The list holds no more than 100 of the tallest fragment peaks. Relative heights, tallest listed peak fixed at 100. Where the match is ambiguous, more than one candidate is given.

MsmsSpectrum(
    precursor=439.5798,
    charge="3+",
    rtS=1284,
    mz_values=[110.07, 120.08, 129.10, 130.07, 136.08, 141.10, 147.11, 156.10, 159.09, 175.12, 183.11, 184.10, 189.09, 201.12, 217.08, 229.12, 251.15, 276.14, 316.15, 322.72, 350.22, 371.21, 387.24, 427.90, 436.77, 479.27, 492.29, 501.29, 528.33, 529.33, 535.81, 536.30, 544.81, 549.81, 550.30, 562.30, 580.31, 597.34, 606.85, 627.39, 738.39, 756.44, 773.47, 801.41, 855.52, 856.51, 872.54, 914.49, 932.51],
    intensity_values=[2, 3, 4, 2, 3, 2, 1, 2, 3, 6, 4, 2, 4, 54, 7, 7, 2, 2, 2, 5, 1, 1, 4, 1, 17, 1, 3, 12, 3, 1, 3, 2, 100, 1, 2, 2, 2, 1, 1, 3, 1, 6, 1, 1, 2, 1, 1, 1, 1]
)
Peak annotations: y1 +R at 175.12, y5 2+ at 322.72, y6 +E at 773.47, y6 2+ at 387.24, y7 +V at 872.54, y7 2+ at 436.77, y8 2+ +E at 501.29, y9 2+ +S at 544.81, b2 +DL at 229.12, b3 +S at 316.15, y4-NH3 at 528.33, y5-NH3 at 627.39, y6-NH3 at 756.44, y7-NH3 at 855.52, y8-H2O 2+ at 492.29, y9-H2O 2+ at 535.81, y9-NH3 2+ at 536.30, a2 at 201.12, internal SE-CO at 189.09, internal SE at 217.08
ID: DLSEVEVTRLR - very strong, 99%
Monoisotopic mass: 1315.7096 Da
Precursor error: +6.1 ppm
Protein's organism: Acididesulfobacillus acetoxydans
Measured neutral mass: 1315.718 Da
Residues the ladder does not order: D1-L2, V7-L10

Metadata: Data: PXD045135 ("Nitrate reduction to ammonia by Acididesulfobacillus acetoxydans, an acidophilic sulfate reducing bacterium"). Sample species: Acididesulfobacillus acetoxydans. Enzyme: trypsin. Measured on Orbitrap Exploris 480 (HCD).